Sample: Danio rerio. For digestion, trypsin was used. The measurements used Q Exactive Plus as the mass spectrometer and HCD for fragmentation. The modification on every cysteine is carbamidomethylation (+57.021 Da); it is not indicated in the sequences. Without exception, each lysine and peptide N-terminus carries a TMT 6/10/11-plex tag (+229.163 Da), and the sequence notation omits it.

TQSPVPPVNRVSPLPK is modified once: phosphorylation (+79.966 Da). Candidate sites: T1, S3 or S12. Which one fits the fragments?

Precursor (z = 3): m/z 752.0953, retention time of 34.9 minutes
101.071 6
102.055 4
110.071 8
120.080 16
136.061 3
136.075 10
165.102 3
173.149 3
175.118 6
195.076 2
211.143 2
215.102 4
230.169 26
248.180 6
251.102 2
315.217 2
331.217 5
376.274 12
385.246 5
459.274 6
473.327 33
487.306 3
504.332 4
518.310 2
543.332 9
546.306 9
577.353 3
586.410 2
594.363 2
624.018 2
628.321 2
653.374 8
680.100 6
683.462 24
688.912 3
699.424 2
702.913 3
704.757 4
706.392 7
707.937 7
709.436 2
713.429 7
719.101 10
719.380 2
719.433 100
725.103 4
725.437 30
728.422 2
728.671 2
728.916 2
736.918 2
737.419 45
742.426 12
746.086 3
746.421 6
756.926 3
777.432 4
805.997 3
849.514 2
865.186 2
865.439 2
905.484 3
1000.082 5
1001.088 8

The modification lies on S12, hence TQSPVPPVNRVS(ph)PLPK. It is S12, and not S3, that fits b3 at 546.306, b10^2+ at 653.374 and b5 at 742.426. S12, not T1, is consistent with b3 at 546.306, b10^2+ at 653.374 and b5 at 742.426.

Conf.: high, 99%
Peak labels: 719.433 is parent-H3PO4^3+; 737.419 is b12-H3PO4^2+; 473.327 is y2; 230.169 is tag ion; 683.462 is y4; 742.426 is b5; 376.274 is y1; 546.306 is b3; 653.374 is b10^2+; 707.937 is y11-H3PO4^2+; 101.071 is imm(Q); 746.421 is parent-NH3^3+; 459.274 is b2; 331.217 is b1; 504.332 is y7-H3PO4^2+; 746.086 is parent-H2O^3+; 702.913 is b11^2+; 805.997 is y13-H3PO4^2+; 756.926 is y11^2+; 211.143 is int. PL; 518.310 is a3; 849.514 is y14-H3PO4^2+; 586.410 is y3